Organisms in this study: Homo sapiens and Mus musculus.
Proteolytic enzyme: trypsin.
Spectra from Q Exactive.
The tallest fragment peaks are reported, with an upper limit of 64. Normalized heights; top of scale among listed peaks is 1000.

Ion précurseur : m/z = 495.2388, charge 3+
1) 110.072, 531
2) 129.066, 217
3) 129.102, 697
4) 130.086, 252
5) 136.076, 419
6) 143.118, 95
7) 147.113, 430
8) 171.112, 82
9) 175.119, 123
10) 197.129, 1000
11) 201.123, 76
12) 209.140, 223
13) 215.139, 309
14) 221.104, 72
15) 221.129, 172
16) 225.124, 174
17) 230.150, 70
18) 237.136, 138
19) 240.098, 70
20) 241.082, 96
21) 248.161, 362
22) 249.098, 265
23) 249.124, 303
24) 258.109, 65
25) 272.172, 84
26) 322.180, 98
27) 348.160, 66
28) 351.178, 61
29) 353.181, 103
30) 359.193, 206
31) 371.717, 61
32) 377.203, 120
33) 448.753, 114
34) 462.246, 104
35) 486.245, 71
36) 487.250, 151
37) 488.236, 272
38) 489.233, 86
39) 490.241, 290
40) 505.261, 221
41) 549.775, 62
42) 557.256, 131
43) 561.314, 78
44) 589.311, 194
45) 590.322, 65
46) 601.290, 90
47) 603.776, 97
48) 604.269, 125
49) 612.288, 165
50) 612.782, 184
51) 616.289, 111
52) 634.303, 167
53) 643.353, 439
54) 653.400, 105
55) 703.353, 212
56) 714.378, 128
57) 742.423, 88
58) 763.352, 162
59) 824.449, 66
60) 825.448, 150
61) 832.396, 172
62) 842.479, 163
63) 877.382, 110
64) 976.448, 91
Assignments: [(147.11, "y1+"), (248.16, "y2+"), (377.20, "y3+"), (505.26, "y4+"), (634.30, "y5+"), (763.35, "y6+"), (877.38, "y7+"), (976.45, "y8+"), (557.26, "y9++"), (129.10, "y1-H2O+"), (130.09, "y1-NH3+"), (230.15, "y2-H2O+"), (359.19, "y3-H2O+"), (487.25, "y4-H2O+"), (488.24, "y4-NH3+"), (616.29, "y5-H2O+"), (612.29, "y10-H2O++"), (612.78, "y10-NH3++"), (225.12, "b2-H2O+"), (353.18, "b3-H2O+"), (490.24, "b4-H2O+"), (589.31, "b5-H2O+"), (703.35, "b6-H2O+"), (832.40, "b7-H2O+"), (215.14, "a2+"), (489.23, "precursor-H2O+++"), (209.14, "int. HV-CO"), (237.14, "int. HV"), (240.10, "int. EQ-H2O"), (258.11, "int. EQ"), (351.18, "int. HVN"), (110.07, "H immonium")]
Peptide call: EIQHVNEEQETK 98%
Bonds covered: 9 of 11 | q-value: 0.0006 | Protein's organism: Homo sapiens | Precursor neutral mass: 1482.695 Da